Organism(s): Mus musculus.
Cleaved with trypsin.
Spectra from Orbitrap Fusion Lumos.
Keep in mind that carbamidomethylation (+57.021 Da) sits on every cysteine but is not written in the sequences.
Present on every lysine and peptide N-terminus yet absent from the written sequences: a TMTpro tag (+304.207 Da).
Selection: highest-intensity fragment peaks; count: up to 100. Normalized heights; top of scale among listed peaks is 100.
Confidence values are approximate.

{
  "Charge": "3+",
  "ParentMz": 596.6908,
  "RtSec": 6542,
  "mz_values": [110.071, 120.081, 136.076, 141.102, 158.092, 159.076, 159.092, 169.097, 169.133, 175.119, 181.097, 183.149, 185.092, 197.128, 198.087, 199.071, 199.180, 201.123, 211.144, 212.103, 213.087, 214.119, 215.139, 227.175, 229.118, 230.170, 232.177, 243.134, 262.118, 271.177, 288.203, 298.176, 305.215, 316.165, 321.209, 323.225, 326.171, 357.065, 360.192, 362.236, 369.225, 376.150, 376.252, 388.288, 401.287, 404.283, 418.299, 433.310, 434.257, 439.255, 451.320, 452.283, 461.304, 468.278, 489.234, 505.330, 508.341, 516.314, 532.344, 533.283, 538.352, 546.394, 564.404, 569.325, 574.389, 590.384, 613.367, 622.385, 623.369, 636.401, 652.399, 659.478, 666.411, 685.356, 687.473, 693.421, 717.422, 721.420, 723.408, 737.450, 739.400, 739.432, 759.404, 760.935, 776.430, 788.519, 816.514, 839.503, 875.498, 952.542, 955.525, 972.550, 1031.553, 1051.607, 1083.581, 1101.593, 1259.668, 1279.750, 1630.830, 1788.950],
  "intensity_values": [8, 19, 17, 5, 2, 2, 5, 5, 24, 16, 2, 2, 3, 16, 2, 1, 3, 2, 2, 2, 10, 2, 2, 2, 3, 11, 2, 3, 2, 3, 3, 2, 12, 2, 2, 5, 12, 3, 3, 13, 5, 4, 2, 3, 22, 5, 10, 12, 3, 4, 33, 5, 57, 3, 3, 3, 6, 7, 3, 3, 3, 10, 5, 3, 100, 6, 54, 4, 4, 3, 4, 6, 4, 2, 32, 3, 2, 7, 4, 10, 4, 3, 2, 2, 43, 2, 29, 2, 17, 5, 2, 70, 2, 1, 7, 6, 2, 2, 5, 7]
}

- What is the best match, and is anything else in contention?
  GVLIEPVYPDIIR (99%)

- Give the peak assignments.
  136.076 [imm. Y], 158.092 [y1-NH3], 169.133 [int(PV-CO)], 175.119 [y1], 185.092 [int(PD-CO)], 197.128 [int(PV)], 199.180 [int(LI-CO)], 201.123 [int(DI-CO)], 213.087 [int(PD)], 215.139 [int(IE-CO)], 227.175 [int(LI)], 229.118 [int(DI)], 243.134 [int(IE)], 271.177 [y2-NH3], 288.203 [y2], 305.215 [whole tag], 326.171 [int(EPV)], 360.192 [int(PVY)], 362.236 [b1], 376.150 [int(YPD)], 401.287 [y3], 433.310 [a2], 439.255 [int(IEPV)], 461.304 [b2], 489.234 [int(EPVY)], 516.314 [y4], 546.394 [a3], 574.389 [b3], 613.367 [y5], 659.478 [a4], 685.356 [int(PVYPDI)], 687.473 [b4], 759.404 [y6-NH3], 776.430 [y6], 788.519 [a5], 816.514 [b5], 875.498 [y7], 955.525 [y8-NH3], 972.550 [y8], 1083.581 [y9-H2O], 1101.593 [y9]

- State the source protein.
  Serine/threonine-protein phosphatase 2A 56 kDa regulatory subunit beta isoform (Ppp2r5b, Q6PD28), residues 119 to 131.

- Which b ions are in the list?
  b1, b2, b3, b4 and b5.

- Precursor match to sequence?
  With a calculated m/z of 596.6912, the error comes to -0.7 ppm.

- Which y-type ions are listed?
  y1, y2, y3, y4, y5, y6, y7, y8 and y9.